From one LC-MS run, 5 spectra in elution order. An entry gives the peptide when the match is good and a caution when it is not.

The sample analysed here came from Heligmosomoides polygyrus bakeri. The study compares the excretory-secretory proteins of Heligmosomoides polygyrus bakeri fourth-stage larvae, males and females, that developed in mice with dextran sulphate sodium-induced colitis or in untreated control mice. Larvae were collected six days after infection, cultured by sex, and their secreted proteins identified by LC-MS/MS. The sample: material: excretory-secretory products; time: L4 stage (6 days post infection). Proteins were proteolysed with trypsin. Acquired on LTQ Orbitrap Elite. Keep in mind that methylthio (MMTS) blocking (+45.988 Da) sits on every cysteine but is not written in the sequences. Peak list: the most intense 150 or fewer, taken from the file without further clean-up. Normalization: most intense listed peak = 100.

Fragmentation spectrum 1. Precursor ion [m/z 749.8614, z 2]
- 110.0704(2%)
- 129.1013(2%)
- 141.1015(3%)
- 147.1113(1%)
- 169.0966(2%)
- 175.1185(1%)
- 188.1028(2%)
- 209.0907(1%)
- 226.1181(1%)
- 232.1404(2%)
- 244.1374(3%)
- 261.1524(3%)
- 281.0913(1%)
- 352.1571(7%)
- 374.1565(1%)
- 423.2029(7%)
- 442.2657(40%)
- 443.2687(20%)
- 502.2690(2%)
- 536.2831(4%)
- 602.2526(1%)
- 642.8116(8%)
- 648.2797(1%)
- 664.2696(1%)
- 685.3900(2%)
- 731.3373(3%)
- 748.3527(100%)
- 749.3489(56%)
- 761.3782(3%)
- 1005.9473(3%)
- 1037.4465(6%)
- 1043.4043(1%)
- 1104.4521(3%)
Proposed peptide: VDHALSN(+0.98)GGSGLENK, 80%
Peak labels:
| m/z | ion |
|---|---|
| 642.8116 | y(13)++ |
| 352.1571 | b(3)+ |
| 423.2029 | b(4)+ |
| 536.2831 | b(5)+ |
| 261.1524 | y(2)+ |
| 761.3782 | y(8)+ |
| 129.1013 | y(1)-H2O+ |
| 110.0704 | Imm-H |
| 147.1113 | y(1)+ |

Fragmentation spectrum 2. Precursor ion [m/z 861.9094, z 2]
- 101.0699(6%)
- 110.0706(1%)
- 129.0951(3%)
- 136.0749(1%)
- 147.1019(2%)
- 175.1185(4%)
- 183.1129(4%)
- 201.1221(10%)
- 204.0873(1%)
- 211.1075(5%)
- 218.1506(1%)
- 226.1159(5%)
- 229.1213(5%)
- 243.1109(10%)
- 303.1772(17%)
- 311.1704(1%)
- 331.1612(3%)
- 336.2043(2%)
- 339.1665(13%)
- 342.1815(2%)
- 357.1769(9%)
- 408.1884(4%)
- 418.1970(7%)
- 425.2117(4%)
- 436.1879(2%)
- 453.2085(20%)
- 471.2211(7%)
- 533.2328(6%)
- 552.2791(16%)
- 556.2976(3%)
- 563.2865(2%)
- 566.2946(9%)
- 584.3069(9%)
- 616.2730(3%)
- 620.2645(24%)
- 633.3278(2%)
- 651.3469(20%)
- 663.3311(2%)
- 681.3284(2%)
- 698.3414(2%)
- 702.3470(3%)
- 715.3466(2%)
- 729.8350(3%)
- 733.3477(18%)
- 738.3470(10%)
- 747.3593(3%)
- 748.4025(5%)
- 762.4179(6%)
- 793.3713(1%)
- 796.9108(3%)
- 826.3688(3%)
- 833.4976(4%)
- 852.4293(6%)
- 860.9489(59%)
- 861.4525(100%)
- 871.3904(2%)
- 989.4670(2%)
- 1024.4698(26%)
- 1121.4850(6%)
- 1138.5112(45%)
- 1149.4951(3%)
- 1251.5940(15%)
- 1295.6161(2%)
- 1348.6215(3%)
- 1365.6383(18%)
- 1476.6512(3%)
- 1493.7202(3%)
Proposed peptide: EVQNLNYQLSDDQR at M+1, 99%
Peak labels:
| m/z | ion |
|---|---|
| 1138.5112 | y(9)+ |
| 1024.4698 | y(8)+ |
| 620.2645 | y(5)+ |
| 453.2085 | b(4)-H2O+ |
| 733.3477 | y(6)+ |
| 1365.6383 | y(11)+ |
| 303.1772 | y(2)+ |
| 1251.5940 | y(10)+ |
| 339.1665 | b(3)-H2O+ |
| 243.1109 | int(QN) |
| 738.3470 | y(12)-H2O++ |
| 201.1221 | a(2)+ |
| 357.1769 | b(3)+ |
| 584.3069 | b(5)+ |
| 566.2946 | b(5)-H2O+ |
| 471.2211 | b(4)+ |
| 533.2328 | y(4)+ |
| 101.0699 | Imm-Q |
| 1121.4850 | y(9)-NH3+ |
| 229.1213 | b(2)+ |
| 211.1075 | b(2)-H2O+ |
| 175.1185 | y(1)+ |
| 1348.6215 | y(11)-NH3+ |
| 1476.6512 | y(12)-NH3+ |
| 747.3593 | y(12)++ |
| 681.3284 | b(6)-NH3+ |
| 698.3414 | b(6)+ |
| 989.4670 | b(8)+ |
| 715.3466 | y(6)-H2O+ |
| 136.0749 | Imm-Y |

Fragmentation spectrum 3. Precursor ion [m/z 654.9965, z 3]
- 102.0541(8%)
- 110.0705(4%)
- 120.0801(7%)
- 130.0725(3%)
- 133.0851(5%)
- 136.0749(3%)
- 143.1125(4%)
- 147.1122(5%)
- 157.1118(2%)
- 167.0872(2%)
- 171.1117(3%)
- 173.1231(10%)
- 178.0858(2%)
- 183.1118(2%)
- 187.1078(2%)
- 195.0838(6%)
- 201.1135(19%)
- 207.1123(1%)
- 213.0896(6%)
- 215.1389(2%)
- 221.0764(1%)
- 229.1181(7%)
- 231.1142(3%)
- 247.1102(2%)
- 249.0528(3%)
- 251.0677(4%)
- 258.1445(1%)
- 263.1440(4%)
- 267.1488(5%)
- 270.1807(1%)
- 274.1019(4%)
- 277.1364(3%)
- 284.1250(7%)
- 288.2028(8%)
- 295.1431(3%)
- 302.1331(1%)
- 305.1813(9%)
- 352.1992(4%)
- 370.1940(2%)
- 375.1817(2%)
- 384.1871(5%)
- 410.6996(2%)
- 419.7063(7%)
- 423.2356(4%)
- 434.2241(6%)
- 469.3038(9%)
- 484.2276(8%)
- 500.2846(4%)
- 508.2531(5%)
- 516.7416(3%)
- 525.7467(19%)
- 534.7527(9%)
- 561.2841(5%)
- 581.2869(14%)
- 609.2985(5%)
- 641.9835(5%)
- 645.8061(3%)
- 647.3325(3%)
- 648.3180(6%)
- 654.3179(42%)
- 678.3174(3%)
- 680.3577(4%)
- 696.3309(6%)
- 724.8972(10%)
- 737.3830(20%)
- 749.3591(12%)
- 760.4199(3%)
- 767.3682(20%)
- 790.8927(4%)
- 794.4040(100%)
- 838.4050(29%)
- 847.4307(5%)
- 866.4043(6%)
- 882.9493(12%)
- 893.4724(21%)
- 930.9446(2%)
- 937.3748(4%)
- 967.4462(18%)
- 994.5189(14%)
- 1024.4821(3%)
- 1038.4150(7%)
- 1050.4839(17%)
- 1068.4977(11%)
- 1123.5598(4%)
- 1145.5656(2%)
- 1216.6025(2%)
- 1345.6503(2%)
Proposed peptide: ITHAADSAAETVGGVFESAK at M+2, 99%
Peak labels:
| m/z | ion |
|---|---|
| 794.4040 | y(8)+ |
| 838.4050 | b(9)+ |
| 893.4724 | y(9)+ |
| 737.3830 | y(7)+ |
| 767.3682 | b(8)+ |
| 525.7467 | b(11)-H2O++ |
| 967.4462 | b(10)+ |
| 1050.4839 | b(11)-H2O+ |
| 581.2869 | y(5)+ |
| 994.5189 | y(10)+ |
| 749.3591 | b(8)-H2O+ |
| 1068.4977 | b(11)+ |
| 305.1813 | y(3)+ |
| 534.7527 | b(11)++ |
| 102.0541 | Imm-E |
| 484.2276 | b(10)++ |
| 120.0801 | Imm-F |
| 419.7063 | b(9)++ |
| 284.1250 | int(AET-H2O) |
| 434.2241 | y(4)+ |
| 696.3309 | b(7)+ |
| 648.3180 | precursor-H2O+++ |
| 384.1871 | b(8)++ |
| 147.1122 | y(1)+ |
| 609.2985 | b(6)+ |
| 274.1019 | int(ADS) |
| 680.3577 | y(6)+ |
| 423.2356 | b(4)+ |
| 110.0705 | Imm-H |
| 352.1992 | b(3)+ |
| 1123.5598 | y(11)+ |
| 678.3174 | b(7)-H2O+ |
| 410.6996 | b(9)-H2O++ |
| 215.1389 | b(2)+ |
| 375.1817 | b(8)-H2O++ |
| 302.1331 | int(AET) |
| 258.1445 | int(TVG) |

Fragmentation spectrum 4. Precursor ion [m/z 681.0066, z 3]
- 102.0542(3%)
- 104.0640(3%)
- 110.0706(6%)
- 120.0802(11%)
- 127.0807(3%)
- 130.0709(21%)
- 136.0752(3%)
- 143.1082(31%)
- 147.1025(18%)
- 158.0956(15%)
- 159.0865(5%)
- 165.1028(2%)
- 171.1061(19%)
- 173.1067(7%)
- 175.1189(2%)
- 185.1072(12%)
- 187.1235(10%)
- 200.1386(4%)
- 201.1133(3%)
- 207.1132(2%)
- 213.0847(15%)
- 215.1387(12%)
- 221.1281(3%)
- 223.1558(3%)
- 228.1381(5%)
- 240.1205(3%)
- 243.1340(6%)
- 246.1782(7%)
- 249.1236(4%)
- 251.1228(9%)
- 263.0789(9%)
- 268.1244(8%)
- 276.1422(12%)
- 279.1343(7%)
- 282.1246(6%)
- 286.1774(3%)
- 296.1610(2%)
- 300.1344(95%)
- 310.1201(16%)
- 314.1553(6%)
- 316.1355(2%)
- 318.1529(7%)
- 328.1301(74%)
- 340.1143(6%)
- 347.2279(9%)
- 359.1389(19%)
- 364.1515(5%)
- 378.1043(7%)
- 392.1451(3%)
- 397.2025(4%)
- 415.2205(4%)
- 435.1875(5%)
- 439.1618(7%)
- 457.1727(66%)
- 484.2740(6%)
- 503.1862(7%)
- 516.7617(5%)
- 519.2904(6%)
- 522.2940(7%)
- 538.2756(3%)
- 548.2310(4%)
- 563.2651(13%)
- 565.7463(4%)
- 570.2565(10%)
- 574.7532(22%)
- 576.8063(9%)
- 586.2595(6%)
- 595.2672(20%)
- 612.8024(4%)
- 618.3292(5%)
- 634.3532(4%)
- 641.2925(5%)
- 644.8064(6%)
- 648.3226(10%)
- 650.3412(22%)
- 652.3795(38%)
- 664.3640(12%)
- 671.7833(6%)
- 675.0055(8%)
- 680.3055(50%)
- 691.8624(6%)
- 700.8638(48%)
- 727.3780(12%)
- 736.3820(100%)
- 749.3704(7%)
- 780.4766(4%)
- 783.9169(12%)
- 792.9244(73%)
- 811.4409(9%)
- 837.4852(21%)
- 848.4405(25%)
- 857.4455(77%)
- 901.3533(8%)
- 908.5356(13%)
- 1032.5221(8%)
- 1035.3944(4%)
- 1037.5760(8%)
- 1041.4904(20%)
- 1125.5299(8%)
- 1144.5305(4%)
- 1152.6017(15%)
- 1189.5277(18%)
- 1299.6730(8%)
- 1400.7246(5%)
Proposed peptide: (+26.02)-DWEIATFDEAGKPAHTVK, 70%
Peak labels:
| m/z | ion |
|---|---|
| 736.3820 | y(14)++ |
| 300.1344 | a(2)+ |
| 857.4455 | y(16)++ |
| 328.1301 | b(2)+ |
| 792.9244 | y(15)++ |
| 457.1727 | b(3)+ |
| 700.8638 | y(13)++ |
| 652.3795 | y(6)+ |
| 848.4405 | y(16)-H2O++ |
| 650.3412 | y(12)++ |
| 310.1201 | b(2)-H2O+ |
| 1152.6017 | y(11)+ |
| 908.5356 | y(9)+ |
| 727.3780 | y(14)-H2O++ |
| 215.1387 | int(EI-CO) |
| 783.9169 | y(15)-H2O++ |
| 120.0802 | Imm-F |
| 570.2565 | b(4)+ |
| 576.8063 | y(11)++ |
| 347.2279 | y(3)+ |
| 1037.5760 | y(10)+ |
| 1299.6730 | y(12)+ |
| 675.0055 | precursor-H2O+++ |
| 439.1618 | b(3)-H2O+ |
| 519.2904 | y(10)++ |
| 243.1340 | int(EI) |
| 110.0706 | Imm-H |
| 691.8624 | y(13)-H2O++ |
| 364.1515 | int(TFD) |
| 1400.7246 | y(13)+ |
| 641.2925 | b(5)+ |
| 435.1875 | int(ATFD) |
| 780.4766 | y(7)+ |
| 249.1236 | int(TF) |
| 415.2205 | int(EIAT) |
| 221.1281 | int(TF-CO) |
| 102.0542 | Imm-E |
| 286.1774 | int(IAT) |
| 392.1451 | int(FDE) |

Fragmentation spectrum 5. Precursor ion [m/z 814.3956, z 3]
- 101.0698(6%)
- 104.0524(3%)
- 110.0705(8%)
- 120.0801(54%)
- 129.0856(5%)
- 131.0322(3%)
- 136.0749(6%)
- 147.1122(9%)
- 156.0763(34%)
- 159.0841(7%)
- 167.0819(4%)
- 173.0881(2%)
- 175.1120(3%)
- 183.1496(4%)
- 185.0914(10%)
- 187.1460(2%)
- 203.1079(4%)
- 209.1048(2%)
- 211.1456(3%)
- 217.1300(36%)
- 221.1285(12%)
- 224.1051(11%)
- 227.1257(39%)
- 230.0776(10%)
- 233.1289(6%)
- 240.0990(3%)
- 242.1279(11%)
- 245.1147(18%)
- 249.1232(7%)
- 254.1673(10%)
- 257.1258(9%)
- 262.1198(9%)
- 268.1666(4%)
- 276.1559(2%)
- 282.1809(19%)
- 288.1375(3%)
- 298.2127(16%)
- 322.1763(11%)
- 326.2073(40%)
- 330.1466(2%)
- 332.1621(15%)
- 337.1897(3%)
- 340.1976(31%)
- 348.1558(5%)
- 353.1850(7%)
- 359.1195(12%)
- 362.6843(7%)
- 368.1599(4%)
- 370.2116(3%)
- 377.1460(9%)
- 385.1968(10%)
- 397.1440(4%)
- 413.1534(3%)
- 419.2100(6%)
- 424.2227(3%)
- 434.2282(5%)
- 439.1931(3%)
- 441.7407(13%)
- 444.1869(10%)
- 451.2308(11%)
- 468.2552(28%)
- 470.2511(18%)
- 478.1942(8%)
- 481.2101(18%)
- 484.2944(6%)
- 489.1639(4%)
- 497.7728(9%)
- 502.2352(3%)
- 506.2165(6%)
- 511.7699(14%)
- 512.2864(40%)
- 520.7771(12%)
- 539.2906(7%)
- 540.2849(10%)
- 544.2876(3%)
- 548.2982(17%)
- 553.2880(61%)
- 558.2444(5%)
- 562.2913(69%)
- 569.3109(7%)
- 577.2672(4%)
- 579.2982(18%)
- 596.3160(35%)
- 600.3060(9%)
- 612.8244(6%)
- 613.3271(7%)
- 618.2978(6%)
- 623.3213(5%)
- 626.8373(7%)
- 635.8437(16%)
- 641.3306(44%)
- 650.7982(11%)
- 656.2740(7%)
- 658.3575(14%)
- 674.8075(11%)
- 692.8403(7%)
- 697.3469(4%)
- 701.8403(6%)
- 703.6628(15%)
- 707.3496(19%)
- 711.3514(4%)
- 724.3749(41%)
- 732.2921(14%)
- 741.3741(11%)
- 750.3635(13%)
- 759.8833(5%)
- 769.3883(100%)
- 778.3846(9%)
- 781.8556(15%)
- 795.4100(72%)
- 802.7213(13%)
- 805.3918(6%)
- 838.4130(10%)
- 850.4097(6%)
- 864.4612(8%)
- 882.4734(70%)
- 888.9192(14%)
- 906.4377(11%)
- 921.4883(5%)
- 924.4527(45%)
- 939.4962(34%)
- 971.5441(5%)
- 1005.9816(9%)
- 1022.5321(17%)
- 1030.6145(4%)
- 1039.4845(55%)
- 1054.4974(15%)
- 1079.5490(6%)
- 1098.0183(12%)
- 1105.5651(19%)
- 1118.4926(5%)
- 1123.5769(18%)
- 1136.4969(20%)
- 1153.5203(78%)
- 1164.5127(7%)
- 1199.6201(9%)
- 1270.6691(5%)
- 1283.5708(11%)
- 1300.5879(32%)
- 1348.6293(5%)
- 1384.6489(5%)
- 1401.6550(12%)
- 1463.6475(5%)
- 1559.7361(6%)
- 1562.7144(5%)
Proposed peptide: MISPYATIVDCPEFHAALSAEK at M+2, 60%
Peak labels:
| m/z | ion |
|---|---|
| 120.0801 | Imm-F |
| 924.4527 | y(17)++ |
| 227.1257 | b(2)-H2O+ |
| 781.8556 | y(14)++ |
| 332.1621 | b(3)+ |
| 1054.4974 | y(19)++ |
| 888.9192 | y(16)++ |
| 1098.0183 | y(20)++ |
| 674.8075 | y(12)++ |
| 838.4130 | y(15)++ |
| 1005.9816 | y(18)++ |
| 600.3060 | y(11)++ |
| 1199.6201 | y(11)+ |
| 147.1122 | y(1)+ |
| 110.0705 | Imm-H |
| 136.0749 | Imm-Y |
| 1463.6475 | y(13)+ |
| 1348.6293 | y(12)+ |
| 1562.7144 | y(14)+ |
| 434.2282 | y(4)+ |
| 104.0524 | Imm-M |
| 209.1048 | y(4)-NH3++ |
| 276.1559 | y(2)+ |